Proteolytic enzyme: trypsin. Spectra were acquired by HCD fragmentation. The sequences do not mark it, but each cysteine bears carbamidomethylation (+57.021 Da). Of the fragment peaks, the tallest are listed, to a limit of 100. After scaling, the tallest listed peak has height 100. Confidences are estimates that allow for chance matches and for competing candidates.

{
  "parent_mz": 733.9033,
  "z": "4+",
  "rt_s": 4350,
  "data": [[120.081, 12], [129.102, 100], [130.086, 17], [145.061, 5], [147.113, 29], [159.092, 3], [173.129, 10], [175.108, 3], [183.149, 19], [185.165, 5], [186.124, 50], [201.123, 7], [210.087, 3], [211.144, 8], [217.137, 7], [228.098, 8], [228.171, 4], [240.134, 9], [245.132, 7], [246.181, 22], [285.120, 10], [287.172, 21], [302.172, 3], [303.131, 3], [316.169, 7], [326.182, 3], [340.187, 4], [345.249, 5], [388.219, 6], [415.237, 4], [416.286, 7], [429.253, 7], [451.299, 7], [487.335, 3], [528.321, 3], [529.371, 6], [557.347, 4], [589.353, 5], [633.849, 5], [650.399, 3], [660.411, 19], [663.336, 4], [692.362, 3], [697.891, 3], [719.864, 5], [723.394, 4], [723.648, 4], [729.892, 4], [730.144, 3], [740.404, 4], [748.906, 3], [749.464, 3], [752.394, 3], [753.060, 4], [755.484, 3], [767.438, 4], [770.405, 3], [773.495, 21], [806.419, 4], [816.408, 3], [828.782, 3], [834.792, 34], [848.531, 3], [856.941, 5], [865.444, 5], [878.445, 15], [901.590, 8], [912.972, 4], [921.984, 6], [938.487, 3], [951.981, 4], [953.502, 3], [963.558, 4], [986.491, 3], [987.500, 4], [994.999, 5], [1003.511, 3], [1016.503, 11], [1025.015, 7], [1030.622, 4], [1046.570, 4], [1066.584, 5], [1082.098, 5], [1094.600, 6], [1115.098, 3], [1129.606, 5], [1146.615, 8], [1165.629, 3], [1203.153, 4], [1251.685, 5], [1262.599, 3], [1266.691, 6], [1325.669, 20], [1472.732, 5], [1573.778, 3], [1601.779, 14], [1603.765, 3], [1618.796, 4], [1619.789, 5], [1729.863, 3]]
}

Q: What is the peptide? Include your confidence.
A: (carb)-TTGKPIEASIRGELSGDFEKLMLAVVK - confident, 99%

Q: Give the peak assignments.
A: 120.081 = imm. F, 129.102 = y1-H2O, 130.086 = y1-NH3, 145.061 = b1, 147.113 = y1, 173.129 = y3²⁺, 228.098 = b2-H2O, 228.171 = y2-H2O, 246.181 = y2, 285.120 = b3-H2O, 287.172 = int. TGK, 303.131 = b3, 316.169 = int. MLA, 340.187 = int. PIE, 345.249 = y3, 415.237 = int. MLAV, 416.286 = y4, 429.253 = int. LMLA, 451.299 = y8²⁺, 529.371 = y5, 589.353 = y10²⁺, 660.411 = y6, 692.362 = b13²⁺, 697.891 = y26⁴⁺, 748.906 = b14²⁺, 752.394 = b7-H2O, 770.405 = b7, 773.495 = y7, 834.792 = y23³⁺, 878.445 = b17²⁺, 901.590 = y8, 951.981 = b18²⁺, 1016.503 = b19²⁺, 1046.570 = y19²⁺, 1082.098 = y20²⁺, 1146.615 = y21²⁺, 1203.153 = y22²⁺, 1251.685 = y23²⁺